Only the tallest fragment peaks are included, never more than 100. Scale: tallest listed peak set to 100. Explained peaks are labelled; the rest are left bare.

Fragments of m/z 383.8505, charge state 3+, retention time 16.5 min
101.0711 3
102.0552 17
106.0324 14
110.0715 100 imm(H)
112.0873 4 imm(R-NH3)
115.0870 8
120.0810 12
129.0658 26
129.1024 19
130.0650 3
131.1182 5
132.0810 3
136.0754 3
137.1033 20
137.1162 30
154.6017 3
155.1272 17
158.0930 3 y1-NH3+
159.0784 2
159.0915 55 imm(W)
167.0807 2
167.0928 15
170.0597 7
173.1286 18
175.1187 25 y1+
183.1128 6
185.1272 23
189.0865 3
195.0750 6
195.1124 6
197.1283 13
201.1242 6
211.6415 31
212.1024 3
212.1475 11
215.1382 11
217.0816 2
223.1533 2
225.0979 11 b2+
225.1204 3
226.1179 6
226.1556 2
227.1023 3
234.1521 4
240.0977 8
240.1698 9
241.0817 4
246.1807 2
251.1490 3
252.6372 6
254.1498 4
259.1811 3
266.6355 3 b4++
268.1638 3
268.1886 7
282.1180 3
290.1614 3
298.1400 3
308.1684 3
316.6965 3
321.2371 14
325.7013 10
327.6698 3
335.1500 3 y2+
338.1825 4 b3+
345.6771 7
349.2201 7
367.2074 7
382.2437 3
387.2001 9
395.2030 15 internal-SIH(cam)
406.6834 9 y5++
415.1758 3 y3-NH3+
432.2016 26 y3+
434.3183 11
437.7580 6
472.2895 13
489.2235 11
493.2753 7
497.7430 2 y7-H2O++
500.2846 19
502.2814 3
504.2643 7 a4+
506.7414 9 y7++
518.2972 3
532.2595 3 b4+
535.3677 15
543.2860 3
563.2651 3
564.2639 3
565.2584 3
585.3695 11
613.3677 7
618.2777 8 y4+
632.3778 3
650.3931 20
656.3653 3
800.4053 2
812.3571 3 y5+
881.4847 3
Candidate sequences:
  HSIH(cam)WPC(cam)R, 0.75
Measured neutral mass: 1148.530 Da

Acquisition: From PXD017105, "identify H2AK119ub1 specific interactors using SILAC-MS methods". Derived from Homo sapiens. Sample conditions: strain: HEK293T; material: nuclear extract pull-down; extract: mononucleosome pull-down, in-gel digest; bait: H2AK119ub1 mononucleosome and unmodified H2A mononucleosome mixed. Protein cleavage by trypsin. Run on Q Exactive, fragmented with HCD.